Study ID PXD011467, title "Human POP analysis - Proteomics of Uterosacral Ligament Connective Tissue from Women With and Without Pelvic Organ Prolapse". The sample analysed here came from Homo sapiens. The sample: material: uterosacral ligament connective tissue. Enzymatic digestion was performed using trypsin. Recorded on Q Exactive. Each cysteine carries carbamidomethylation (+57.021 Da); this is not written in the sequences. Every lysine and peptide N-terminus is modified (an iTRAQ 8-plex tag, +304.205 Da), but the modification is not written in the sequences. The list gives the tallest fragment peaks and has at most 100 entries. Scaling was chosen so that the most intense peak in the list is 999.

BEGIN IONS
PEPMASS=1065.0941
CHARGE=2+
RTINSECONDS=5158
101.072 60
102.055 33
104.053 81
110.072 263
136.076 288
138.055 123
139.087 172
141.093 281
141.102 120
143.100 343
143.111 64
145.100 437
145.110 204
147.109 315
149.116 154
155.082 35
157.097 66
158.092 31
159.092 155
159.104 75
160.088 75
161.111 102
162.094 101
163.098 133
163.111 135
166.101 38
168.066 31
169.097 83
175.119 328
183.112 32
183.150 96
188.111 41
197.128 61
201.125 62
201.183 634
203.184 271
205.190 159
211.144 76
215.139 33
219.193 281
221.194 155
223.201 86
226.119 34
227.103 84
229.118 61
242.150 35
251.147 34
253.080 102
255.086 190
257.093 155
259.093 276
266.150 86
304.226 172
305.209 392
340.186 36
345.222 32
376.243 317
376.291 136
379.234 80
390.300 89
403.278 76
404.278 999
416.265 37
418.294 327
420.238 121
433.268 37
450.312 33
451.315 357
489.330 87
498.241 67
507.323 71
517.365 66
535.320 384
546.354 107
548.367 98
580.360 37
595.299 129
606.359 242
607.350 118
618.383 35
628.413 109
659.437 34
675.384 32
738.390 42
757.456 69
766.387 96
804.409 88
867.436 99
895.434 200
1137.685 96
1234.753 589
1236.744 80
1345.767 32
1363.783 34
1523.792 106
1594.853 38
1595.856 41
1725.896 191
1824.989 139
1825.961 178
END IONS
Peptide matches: {"VMACEPPALVELVAAVR": "near certain"}
Mods: only the fixed ones
Molecular formula: C87[13C]7H161N24[15N]O26S2
Mass error: +2.1 ppm
Intensity explained: 32%
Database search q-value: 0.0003
Protein: Soluble scavenger receptor cysteine-rich domain-containing protein SSC5D (SSC5D, A1L4H1)
Species: Homo sapiens
Precursor neutral mass: 2128.174 Da
Order not fixed by the main ion series: P7-V10, L12-V13, A15-V16
What each peak is:
E immonium: 102.055
M immonium: 104.053
y1-NH3: 158.092
y1: 175.119
int VAA: 242.150
int PPA: 266.150
intact tag: 305.209
y3: 345.222
a1: 376.291
int PPAL: 379.234
b1: 404.278
y4: 416.265
a2: 507.323
b2: 535.320
b3: 606.359
y6: 628.413
a4: 738.390
y7: 757.456
b4: 766.387
a5: 867.436
b5: 895.434
y11: 1137.685
y12: 1234.753
y13-H2O: 1345.767
y13: 1363.783
y15: 1594.853
y15 iso1: 1595.856
y16: 1725.896